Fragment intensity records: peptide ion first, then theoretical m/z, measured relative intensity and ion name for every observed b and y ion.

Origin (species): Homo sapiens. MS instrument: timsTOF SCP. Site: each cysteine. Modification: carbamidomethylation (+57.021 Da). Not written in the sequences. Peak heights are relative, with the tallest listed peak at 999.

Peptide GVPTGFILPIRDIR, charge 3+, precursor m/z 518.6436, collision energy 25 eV
peak 288.203 I=845 y2
peak 441.780 I=830 y7^2
peak 498.322 I=884 y8^2
peak 571.856 I=807 y9^2
peak 600.367 I=930 y10^2
peak 633.864 I=930 b12^2
peak 650.890 I=960 y11^2
peak 690.406 I=968 b13^2
peak 699.417 I=999 y12^2
peak 769.468 I=184 y6

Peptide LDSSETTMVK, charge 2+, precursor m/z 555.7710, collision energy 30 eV
peak 229.118 I=583 b2
peak 316.150 I=599 b3
peak 377.222 I=466 y3
peak 403.182 I=500 b4
peak 478.269 I=588 y4
peak 532.225 I=494 b5
peak 579.317 I=488 y5
peak 708.360 I=999 y6
peak 734.320 I=505 b7
peak 795.392 I=666 y7
peak 865.361 I=305 b8
peak 882.424 I=816 y8
peak 997.451 I=500 y9

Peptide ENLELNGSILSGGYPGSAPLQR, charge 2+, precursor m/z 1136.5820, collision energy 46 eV
peak 486.219 I=999 b4
peak 513.314 I=741 y4
peak 584.352 I=577 y5
peak 599.304 I=391 b5
peak 825.458 I=494 y8
peak 1102.564 I=690 y11

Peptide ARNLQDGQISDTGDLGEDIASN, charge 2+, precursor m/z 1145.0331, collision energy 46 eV
peak 519.241 I=999 y5
peak 583.331 I=579 b5
peak 705.305 I=772 y7
peak 818.389 I=814 y8
peak 933.416 I=420 y9
peak 996.522 I=185 b9
peak 1083.554 I=730 b10